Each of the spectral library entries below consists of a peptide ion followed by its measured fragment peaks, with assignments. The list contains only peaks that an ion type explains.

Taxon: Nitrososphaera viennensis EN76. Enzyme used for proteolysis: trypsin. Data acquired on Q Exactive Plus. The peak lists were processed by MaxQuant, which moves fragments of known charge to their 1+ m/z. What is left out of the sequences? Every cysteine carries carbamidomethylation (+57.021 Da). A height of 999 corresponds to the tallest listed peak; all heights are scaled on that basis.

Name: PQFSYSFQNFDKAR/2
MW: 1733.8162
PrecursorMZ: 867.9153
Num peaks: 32
120.081 50 Imm-F
136.076 46 Imm-Y
175.119 95 y1
198.124 250 a2
226.119 999 b2
235.108 12 internal FS
246.155 65 y2
248.139 19 internal QF-CO
276.135 24 internal QF
345.155 12 internal QFS-H2O
345.193 14 a3
363.167 17 internal QFS
373.187 247 b3
374.251 292 y3
442.206 71 b4-H2O
460.222 169 b4
489.276 43 y4
605.273 24 b5-H2O
636.345 34 y5
733.362 20 y6-NH3
750.392 156 y6
810.388 13 y13-H2O++
861.424 28 y7-NH3
878.450 133 y7
1025.514 195 y8
1112.551 413 y9
1275.617 262 y10
1362.644 480 y11
1492.697 47 y12-NH3
1509.714 957 y12
1620.752 86 y13-NH3
1734.820 552 parent
Probability correct: 99%

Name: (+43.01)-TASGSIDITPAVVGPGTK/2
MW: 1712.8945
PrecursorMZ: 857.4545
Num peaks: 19
129.102 121 y1-H2O
145.060 66 b1
198.088 477 b2-H2O
201.124 95 internal SI
216.096 57 b2
285.120 161 b3-H2O
303.129 288 b3
342.141 294 b4-H2O
402.235 278 y4
429.173 677 b5-H2O
447.184 179 b5
459.255 788 y5
558.323 120 y6
657.285 68 b7-H2O
825.481 999 y9
926.528 772 y10
1039.615 122 y11
1154.646 895 y12
1267.727 251 y13
Probability correct: 90%

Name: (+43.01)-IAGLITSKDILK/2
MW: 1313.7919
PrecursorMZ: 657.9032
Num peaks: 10
129.102 785 a1
147.113 128 y1
157.097 616 b1
228.134 182 b2
242.149 124 internal AGL
285.156 999 b3
398.238 113 b4
579.858 164 y11++
804.478 657 y7
917.565 416 y8
Probability correct: 90%